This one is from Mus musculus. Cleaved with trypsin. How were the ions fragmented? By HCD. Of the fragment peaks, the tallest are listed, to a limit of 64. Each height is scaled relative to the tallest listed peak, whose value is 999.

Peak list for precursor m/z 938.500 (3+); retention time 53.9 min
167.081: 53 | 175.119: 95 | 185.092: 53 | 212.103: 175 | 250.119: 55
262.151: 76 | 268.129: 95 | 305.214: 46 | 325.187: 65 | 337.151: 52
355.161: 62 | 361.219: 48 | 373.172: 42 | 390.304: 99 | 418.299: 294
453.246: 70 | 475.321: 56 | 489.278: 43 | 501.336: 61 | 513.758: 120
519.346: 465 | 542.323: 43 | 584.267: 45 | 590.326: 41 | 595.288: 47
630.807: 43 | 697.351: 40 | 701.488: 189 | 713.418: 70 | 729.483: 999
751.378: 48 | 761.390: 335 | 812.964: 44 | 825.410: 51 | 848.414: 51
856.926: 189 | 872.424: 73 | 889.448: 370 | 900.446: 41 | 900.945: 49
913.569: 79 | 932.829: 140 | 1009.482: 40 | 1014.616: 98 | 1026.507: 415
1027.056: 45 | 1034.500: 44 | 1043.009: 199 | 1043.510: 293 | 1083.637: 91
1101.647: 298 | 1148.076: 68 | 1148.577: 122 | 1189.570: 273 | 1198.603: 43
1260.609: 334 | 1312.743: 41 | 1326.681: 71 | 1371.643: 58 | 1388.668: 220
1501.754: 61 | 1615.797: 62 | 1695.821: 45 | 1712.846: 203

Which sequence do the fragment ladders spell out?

In neutral form, the 3+ precursor at m/z 938.500 has a mass of 2812.478 Da.

y series read C-terminus first; origin at water plus a proton (19.018):
y1 175.119: +156.101 = R
y2 262.151: +87.032 = S
y3 361.219: +99.068 = V
y4 489.278: +128.059 = Q
y5 590.326: +101.048 = T
y7 761.390: +171.064 = possibly G + N
y8 889.448: +128.058 = Q
y9 1026.507: +137.059 = H
y10 1189.570: +163.063 = Y
y11 1260.609: +71.039 = A
y12 1388.668: +128.059 = Q
y13 1501.754: +113.086 = L/I
y14 1615.797: +114.043 = N
y15 1712.846: +97.049 = P
Step from the final y ion to the whole peptide (MH+): 1100.64 = residues left unassigned

The b series goes from the N-terminus, and its starting value is a proton (1.007):
b1 418.299: +417.292 = L/I with the terminal +304.21
b2 519.346: +101.047 = T
b4 729.483: +210.137 = possibly L/I + P
b6 913.569: +184.086 = possibly P + S
b7 1014.616: +101.047 = T
b8 1101.647: +87.031 = S
b10 1312.743: +211.096 = possibly N + P

Reading, N- to C-terminus: [TMTpro]-LT{210.137}{184.086}TSPNLQAYHQ{171.064}TQVSR (unresolved stretches are given as masses). Mass does not tell L from I, so L stands for either.

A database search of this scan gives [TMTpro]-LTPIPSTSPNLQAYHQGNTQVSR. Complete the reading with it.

PI weighs 210.137, for the gap of 210.137.
PS weighs 184.085, for the gap of 184.086.
GN weighs 171.064, for the gap of 171.064.
Its calculated mass is 2812.479 Da, and the precursor gives 2812.478.

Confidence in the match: confident, 99%
Ions assigned: b4 = 729.483 | b2 = 519.346 | y9 = 1026.507 | y8 = 889.448 | y7 = 761.390 | y11 = 1260.609 | b8 = 1101.647 | b1 = 418.299 | y19^2+ isotope = 1043.510 | y10 = 1189.570 | y12 = 1388.668 | y15 = 1712.846 | y19^2+ = 1043.009 | a4 = 701.488 | y15^2+ = 856.926 | int. PN = 212.103 | prec-17^3+ = 932.829 | y21^2+ isotope = 1148.577 | y9^2+ = 513.758 | a1 = 390.304 | b7 = 1014.616 | y1 = 175.119 | b8-18 = 1083.637 | b6 = 913.569 | y2 = 262.151 | y8-17 = 872.424 | int. PNLQ = 453.246 | y21^2+ = 1148.076 | int. PNL = 325.187 | y14 = 1615.797 | y13 = 1501.754 | b2-18 = 501.336 | y12-17 = 1371.643 | int. PS-18 = 167.081 | int. PS = 185.092 | y15-17^2+ = 848.414 | y16^2+ isotope = 900.945 | y13^2+ = 751.378 | y3 = 361.219 | y10^2+ = 595.288 | tag ion = 305.214 | y15-17 = 1695.821 | b16^2+ = 1027.056 | int. PSTSPN = 584.267 | y19-17^2+ = 1034.500 | y22^2+ = 1198.603 | y4 = 489.278 | y11^2+ = 630.807 | int. PSTS = 373.172 | b10 = 1312.743 | y16^2+ = 900.446 | y5 = 590.326 | y9-17 = 1009.482